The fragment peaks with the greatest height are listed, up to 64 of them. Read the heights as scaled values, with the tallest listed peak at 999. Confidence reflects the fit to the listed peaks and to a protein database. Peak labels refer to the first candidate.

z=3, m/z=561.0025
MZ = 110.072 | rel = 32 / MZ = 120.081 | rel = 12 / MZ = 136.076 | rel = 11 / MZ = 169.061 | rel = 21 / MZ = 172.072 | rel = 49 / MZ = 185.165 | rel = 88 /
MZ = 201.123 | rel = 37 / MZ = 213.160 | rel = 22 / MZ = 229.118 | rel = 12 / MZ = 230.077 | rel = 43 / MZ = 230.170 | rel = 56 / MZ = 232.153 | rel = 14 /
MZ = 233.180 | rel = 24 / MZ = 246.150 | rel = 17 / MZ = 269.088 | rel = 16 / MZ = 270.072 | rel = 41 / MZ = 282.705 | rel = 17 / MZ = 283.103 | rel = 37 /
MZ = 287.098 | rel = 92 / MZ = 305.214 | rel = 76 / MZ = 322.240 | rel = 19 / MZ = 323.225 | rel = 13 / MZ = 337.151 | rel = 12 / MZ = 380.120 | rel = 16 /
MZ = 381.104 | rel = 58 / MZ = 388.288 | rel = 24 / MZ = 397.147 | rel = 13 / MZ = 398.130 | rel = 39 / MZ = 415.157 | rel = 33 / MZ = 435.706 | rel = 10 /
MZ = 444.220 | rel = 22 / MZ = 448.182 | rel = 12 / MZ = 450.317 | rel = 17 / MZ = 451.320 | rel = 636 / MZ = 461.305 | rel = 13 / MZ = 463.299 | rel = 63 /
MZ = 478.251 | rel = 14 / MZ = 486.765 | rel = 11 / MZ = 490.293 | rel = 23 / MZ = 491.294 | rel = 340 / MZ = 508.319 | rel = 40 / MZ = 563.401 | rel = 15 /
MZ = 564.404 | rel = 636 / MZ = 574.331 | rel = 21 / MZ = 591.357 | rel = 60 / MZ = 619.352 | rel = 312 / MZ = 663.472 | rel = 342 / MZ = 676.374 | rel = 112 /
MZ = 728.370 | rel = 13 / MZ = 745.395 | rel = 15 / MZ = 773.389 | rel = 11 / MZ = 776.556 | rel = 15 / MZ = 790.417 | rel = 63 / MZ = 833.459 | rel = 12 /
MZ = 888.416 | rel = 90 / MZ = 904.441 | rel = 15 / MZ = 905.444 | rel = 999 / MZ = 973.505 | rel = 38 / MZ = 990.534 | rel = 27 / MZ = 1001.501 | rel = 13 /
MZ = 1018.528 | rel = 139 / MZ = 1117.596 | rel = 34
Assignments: 172.072: int(GN), 185.165: int(IV-CO), 201.123: int(DI-CO), 213.160: int(IV), 229.118: int(DI), 230.077: int(ND), 282.705: y2 2+, 287.098: int(GND), 305.214: cleaved tag, 415.157: int(QGND), 451.320: y1, 463.299: a1, 491.294: b1, 564.404: y2, 591.357: a2, 619.352: b2, 663.472: y3, 676.374: b3, 773.389: b4-NH3, 776.556: y4, 790.417: b4, 888.416: b5-NH3, 905.444: b5, 990.534: a6, 1001.501: b6-NH3, 1018.528: b6, 1117.596: b7
Interpretation: [TMTpro]-WQGNDIVIK[TMTpro]
Match probability: 99%
Modifications: a TMTpro tag on the N-terminus and a TMTpro tag on K9; Intensity explained: 85%; Cleavages seen: 8 of 8; Species: Python bivittatus

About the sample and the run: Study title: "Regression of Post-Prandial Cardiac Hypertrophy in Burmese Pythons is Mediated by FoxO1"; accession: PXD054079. The biological material was derived from Python bivittatus. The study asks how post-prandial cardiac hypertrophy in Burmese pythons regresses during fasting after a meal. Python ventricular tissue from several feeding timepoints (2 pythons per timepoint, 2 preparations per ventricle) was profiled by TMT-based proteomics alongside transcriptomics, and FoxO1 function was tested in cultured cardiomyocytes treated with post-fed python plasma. Experimental condition: material: heart ventricle tissue; mixed: pooled feeding timepoints (TMT multiplex). The protease here was trypsin. Data were collected on Q Exactive HF-X. These are deconvoluted peaks, so an ion of higher charge, the precursor included, can appear at its 1+ m/z.